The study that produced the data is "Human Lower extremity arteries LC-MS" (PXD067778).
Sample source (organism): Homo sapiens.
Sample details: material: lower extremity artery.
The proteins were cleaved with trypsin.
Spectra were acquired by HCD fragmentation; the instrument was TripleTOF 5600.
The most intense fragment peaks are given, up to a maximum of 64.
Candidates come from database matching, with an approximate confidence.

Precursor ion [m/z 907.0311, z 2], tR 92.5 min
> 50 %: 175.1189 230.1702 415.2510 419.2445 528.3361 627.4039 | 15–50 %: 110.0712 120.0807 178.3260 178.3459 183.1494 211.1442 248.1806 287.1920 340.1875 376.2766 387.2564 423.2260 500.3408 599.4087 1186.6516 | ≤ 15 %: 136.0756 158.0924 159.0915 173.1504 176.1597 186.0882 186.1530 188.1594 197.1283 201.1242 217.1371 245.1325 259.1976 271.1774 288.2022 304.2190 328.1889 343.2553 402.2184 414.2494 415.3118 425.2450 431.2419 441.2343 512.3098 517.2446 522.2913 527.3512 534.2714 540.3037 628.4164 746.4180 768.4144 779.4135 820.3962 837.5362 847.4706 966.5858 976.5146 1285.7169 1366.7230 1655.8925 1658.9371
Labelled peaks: y1 at 175.1189 | y2 at 288.2022 | y3 at 419.2445 | y4 at 534.2714 | y6 at 746.4180 | y7 at 847.4706 | y8 at 976.5146 | y10 at 1186.6516 | y11 at 1285.7169 | b1 at 287.1920 | b2 at 415.2510 | b3 at 528.3361 | b4 at 627.4039 | b6 at 837.5362 | b7 at 966.5858 | y1-NH3 at 158.0924 | y2-NH3 at 271.1774 | y3-NH3 at 402.2184 | y4-NH3 at 517.2446 | a1 at 259.1976 | a2 at 387.2564 | a3 at 500.3408 | a4 at 599.4087 | internal PL-CO at 183.1494 | internal VP at 197.1283 | internal TV at 201.1242 | internal PL at 211.1442 | internal ML-CO at 217.1371 | internal ML at 245.1325 | internal VLD at 328.1889 | internal PLE at 340.1875 | internal PLET at 441.2343 | internal PLETV at 540.3037 | cleaved tag at 230.1702
Likeliest peptide: (tmt)-GQLVPLETVLDMLR, 0.99
Modifications: a TMT 6/10/11-plex tag on the N-terminus; Chemical formula: C78[13C]4H142N19[15N]O23S; Error: +5.2 ppm; Backbone bonds with an ion: 11 of 13; Protein match: Adenylate kinase isoenzyme 1 (AK1, P00568); Position in protein: 64-77; Precursor neutral mass: 1812.048 Da